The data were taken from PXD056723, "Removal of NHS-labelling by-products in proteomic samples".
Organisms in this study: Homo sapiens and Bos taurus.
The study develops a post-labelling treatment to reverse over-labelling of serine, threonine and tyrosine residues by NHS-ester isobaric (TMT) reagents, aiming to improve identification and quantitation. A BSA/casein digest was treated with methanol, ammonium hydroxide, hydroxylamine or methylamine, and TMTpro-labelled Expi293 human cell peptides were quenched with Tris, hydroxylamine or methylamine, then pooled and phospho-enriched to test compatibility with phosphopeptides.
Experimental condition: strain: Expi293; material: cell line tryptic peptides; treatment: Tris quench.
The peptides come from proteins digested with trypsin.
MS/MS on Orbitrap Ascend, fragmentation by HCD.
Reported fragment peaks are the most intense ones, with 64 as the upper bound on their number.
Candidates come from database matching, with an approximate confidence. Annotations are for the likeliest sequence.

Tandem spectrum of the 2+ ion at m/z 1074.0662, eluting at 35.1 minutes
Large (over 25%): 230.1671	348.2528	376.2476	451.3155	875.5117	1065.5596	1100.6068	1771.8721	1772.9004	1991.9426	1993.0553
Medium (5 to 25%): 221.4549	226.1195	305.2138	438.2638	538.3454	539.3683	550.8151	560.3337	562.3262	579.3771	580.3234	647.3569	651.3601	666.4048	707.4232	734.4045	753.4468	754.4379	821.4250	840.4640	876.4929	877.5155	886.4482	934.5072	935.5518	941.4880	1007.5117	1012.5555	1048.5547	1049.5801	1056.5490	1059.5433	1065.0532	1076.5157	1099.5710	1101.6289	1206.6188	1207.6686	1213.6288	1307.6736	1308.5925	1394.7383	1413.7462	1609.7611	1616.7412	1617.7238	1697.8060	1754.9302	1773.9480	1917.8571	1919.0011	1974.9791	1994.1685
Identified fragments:
451.3155 → y1 +K(tmtpro)
538.3454 → y2 +S
666.4048 → y3 +Q
753.4468 → y4 +S
840.4640 → y5 +S
1012.5555 → y7 +AT
1099.5710 → y8 +S
1213.6288 → y9 +N
1413.7462 → y11 +SL
1771.8721 → y15
886.4482 → y15^2
376.2476 → b1 +(tmtpro)-A
560.3337 → b3 +PS
647.3569 → b4 +S
734.4045 → b5 +S
821.4250 → b6 +S
934.5072 → b7 +L
1048.5547 → b8 +N
1206.6188 → b10 +SA
1307.6736 → b11 +T
1609.7611 → b14 +SSQ
348.2528 → a1
1065.0532 → prec-18^2
1065.5596 → prec-17^2
305.2138 → tag ion
Candidate peptides:
1. (tmtpro)-APSSSSLNSATSSQSK(tmtpro) - firm
Modifications: a TMTpro tag on the N-terminus and a TMTpro tag on K16
Elemental formula: C76[13C]14H153N21[15N]4O34
Monoisotopic mass: 2146.1363 Da
Taxon: Homo sapiens
Observed mass: 2146.118 Da